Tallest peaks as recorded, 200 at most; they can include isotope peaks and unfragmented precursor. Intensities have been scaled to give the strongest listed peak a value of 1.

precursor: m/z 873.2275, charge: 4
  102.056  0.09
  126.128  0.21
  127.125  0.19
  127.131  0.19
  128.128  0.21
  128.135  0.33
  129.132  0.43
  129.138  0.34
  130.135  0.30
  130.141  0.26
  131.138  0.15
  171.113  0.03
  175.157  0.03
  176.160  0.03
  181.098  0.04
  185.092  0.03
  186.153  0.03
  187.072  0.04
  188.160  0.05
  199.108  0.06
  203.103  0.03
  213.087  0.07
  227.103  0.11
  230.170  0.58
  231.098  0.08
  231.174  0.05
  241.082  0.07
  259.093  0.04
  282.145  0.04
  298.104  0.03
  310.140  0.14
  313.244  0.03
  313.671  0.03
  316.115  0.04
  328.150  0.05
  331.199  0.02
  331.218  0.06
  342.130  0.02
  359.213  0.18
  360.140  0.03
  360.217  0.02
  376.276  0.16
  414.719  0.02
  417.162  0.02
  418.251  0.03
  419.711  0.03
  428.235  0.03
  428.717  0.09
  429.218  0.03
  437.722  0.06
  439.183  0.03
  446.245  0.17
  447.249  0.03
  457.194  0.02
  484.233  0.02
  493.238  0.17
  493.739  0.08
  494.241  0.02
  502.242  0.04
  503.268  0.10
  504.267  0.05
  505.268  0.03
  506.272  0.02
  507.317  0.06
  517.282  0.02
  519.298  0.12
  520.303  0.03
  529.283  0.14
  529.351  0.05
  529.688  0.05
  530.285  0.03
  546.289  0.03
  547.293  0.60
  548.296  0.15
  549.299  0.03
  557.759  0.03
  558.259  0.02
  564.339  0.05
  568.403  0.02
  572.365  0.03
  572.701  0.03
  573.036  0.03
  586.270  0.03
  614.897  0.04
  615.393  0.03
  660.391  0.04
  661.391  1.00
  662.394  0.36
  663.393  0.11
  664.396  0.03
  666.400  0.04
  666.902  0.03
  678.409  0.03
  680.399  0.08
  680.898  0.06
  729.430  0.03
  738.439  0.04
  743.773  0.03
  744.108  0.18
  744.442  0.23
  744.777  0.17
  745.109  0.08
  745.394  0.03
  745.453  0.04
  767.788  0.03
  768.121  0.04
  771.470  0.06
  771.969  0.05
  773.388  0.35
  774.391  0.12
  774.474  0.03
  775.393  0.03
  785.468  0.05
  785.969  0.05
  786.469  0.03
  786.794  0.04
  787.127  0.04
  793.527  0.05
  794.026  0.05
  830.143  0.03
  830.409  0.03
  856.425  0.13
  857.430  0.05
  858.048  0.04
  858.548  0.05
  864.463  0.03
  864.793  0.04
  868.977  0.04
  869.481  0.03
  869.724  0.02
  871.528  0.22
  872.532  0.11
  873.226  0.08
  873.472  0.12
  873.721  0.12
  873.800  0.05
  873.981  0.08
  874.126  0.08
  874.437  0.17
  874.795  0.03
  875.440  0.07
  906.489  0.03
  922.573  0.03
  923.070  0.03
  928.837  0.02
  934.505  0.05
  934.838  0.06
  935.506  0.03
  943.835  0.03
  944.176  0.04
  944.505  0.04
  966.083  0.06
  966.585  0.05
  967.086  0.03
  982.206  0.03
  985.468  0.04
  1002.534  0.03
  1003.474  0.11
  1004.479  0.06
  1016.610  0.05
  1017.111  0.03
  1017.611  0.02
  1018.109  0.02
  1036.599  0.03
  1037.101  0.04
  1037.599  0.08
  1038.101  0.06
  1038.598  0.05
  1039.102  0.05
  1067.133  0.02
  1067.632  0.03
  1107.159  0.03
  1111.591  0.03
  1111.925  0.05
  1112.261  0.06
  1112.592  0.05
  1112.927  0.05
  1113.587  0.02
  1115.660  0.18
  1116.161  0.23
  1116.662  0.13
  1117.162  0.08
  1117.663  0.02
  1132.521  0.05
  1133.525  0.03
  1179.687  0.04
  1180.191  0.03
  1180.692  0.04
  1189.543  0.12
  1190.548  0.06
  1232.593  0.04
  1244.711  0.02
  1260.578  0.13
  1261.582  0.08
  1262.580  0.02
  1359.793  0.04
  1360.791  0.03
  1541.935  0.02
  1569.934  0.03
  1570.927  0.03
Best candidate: (tmt)-ESTPETEEGAPTTSEEK(tmt)K(tmt)PIPGMK(tmt) (confidence 99%)
Modifications: a TMT 6/10/11-plex tag on the N-terminus, a TMT 6/10/11-plex tag on K17, a TMT 6/10/11-plex tag on K18 and a TMT 6/10/11-plex tag on K24 | Elemental formula: C140[13C]16H257N31[15N]4O51S | Calculated mass: 3488.8732 Da | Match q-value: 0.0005 | Taxon: Mus musculus | Observed mass: 3488.881 Da | Residues whose order the peaks leave open: P4-E5, T6-E7
Peak assignments:
102.056,immonium E
126.128,tag reporter
127.125,tag reporter
127.131,tag reporter
128.128,tag reporter
128.135,tag reporter
129.132,tag reporter
129.138,tag reporter
130.135,tag reporter
130.141,tag reporter
131.138,tag reporter
171.113,internal-TP-CO
181.098,internal-TP-H2O
185.092,internal-TT-H2O
187.072,internal-EG
199.108,internal-TP
203.103,internal-TT
213.087,internal-ET-H2O
227.103,internal-PE
230.170,intact tag
231.098,internal-ET
231.174,intact tag isotope
241.082,internal-EE-H2O
259.093,internal-EE
298.104,internal-EEG-H2O
310.140,internal-TPE-H2O
316.115,internal-EEG
328.150,internal-TPE
331.199,y4(2+)
331.218,a1
342.130,internal-ETE-H2O
359.213,b1
360.140,internal-ETE
360.217,b1 isotope
376.276,y1
417.162,internal-TEEG
418.251,a2
428.235,b2-H2O
446.245,b2
447.249,b2 isotope
457.194,internal-PETE
507.317,y2
519.298,a3
520.303,a3 isotope
529.283,b3-H2O
529.351,y8(3+)
529.688,y8(3+) isotope
530.285,b3-H2O isotope
547.293,b3
548.296,b3 isotope
549.299,b3 2nd isotope
564.339,y3
568.403,internal-K(tmt)PI
572.365,y9(3+)
572.701,y9(3+) isotope
573.036,y9(3+) 2nd isotope
614.897,y7(2+)
615.393,y7(2+) isotope
661.391,y4
662.394,y4 isotope
663.393,y4 2nd isotope
664.396,y4 3rd isotope
744.108,y14(3+)
744.442,y14(3+) isotope
744.777,y14(3+) 2nd isotope
745.109,y14(3+) 3rd isotope
745.394,a5
767.788,y15(3+)
768.121,y15(3+) isotope
773.388,b5
774.391,b5 isotope
774.474,y5
775.393,b5 2nd isotope
786.794,y16(3+)
787.127,y16(3+) isotope
793.527,y8(2+)
794.026,y8(2+) isotope
856.425,b6-H2O
857.430,b6-H2O isotope
858.048,y9(2+)
858.548,y9(2+) isotope
868.977,parent-NH3(4+)
871.528,y6
872.532,y6 isotope
873.226,parent(4+)
873.472,parent(4+) isotope
873.721,parent(4+) 2nd isotope
922.573,y10(2+)
923.070,y10(2+) isotope
943.835,b20(3+)
944.176,b20(3+) isotope
944.505,b20(3+) 2nd isotope
966.083,y11(2+)
966.585,y11(2+) isotope
967.086,y11(2+) 2nd isotope
985.468,b7-H2O
1003.474,b7
1004.479,b7 isotope
1016.610,y12(2+)
1017.111,y12(2+) isotope
1017.611,y12(2+) 2nd isotope
1018.109,y12(2+) 3rd isotope
1067.133,y13(2+)
1067.632,y13(2+) isotope
1115.660,y14(2+)
1116.161,y14(2+) isotope
1116.662,y14(2+) 2nd isotope
1117.162,y14(2+) 3rd isotope
1132.521,b8
1133.525,b8 isotope
1179.687,y16(2+)
1180.191,y16(2+) isotope
1180.692,y16(2+) 2nd isotope
1189.543,b9
1190.548,b9 isotope
1232.593,a10
1260.578,b10
1261.582,b10 isotope
1262.580,b10 2nd isotope

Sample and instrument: Biological source: Mus musculus. Sample conditions: strain: C57BL/6 background; material: tibialis anterior muscle; health: mixed: healthy and Duchenne muscular dystrophy models; multiplexed genotypes: wild type, mdx, mdx52 (3 mice each); fraction: IEF fraction 49. Peptides were produced with trypsin as the protease. Measured on Q Exactive (HCD).